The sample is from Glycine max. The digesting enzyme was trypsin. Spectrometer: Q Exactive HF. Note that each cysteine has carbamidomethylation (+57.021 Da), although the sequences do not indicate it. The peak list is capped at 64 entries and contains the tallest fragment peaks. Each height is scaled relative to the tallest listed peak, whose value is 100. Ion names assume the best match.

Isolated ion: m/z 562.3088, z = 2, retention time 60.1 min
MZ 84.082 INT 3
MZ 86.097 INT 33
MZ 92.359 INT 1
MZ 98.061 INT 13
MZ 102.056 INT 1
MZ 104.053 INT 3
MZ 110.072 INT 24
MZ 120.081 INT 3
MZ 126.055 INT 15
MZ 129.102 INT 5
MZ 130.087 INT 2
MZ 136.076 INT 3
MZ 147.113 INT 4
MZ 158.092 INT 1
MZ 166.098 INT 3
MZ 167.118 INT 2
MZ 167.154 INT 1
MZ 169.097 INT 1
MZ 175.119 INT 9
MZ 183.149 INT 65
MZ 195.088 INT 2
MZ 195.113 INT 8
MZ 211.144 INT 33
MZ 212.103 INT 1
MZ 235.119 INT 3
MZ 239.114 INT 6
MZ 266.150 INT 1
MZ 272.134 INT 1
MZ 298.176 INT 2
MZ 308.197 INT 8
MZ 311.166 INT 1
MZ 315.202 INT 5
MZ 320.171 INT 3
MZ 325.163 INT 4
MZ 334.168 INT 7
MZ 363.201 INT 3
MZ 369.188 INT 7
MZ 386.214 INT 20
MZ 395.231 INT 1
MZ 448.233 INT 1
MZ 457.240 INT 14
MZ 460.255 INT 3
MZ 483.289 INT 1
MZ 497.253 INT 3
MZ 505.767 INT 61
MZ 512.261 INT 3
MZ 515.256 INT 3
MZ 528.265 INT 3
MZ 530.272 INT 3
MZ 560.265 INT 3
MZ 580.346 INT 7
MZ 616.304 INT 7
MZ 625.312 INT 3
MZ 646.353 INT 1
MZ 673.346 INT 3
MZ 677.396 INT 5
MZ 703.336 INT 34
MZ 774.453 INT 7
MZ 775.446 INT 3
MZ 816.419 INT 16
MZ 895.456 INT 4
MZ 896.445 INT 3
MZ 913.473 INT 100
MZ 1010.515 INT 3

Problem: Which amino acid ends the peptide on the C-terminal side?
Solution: R = arginine.

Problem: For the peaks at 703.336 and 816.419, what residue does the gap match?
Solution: Spacing 113.083 -> leucine or isoleucine (L/I), residue mass 113.084.

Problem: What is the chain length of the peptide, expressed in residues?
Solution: Number of residues: 10.

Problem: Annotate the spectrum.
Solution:
86.10: immonium L/I
102.06: immonium E
158.09: y1-NH3
167.12: internal PP-CO
175.12: y1
183.15: a2
195.11: internal PP
211.14: b2
212.10: internal PN
272.13: y2-NH3
298.18: internal PLS
308.20: b3
369.19: y3-NH3
386.21: y3
395.23: internal PPLS
448.23: y8-H2O++
457.24: y8++
505.77: y9++
515.26: y4
528.27: internal PLSTE
616.30: y5
703.34: y6
816.42: y7
895.46: y8-H2O
896.45: y8-NH3
913.47: y8

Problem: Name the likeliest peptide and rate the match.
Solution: LPPLSTEPNR
Confidence: confident

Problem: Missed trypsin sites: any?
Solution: None present.

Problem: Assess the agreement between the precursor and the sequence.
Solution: Compared with the calculated m/z (562.3089), the error amounts to -0.2 ppm.

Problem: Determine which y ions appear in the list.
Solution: y1, y3, y4, y5, y6, y7, y8 and y9.

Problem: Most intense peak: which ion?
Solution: The peak at m/z 913.473 is the ion y8, which here means the last 8 residues (PLSTEPNR), charge 1+.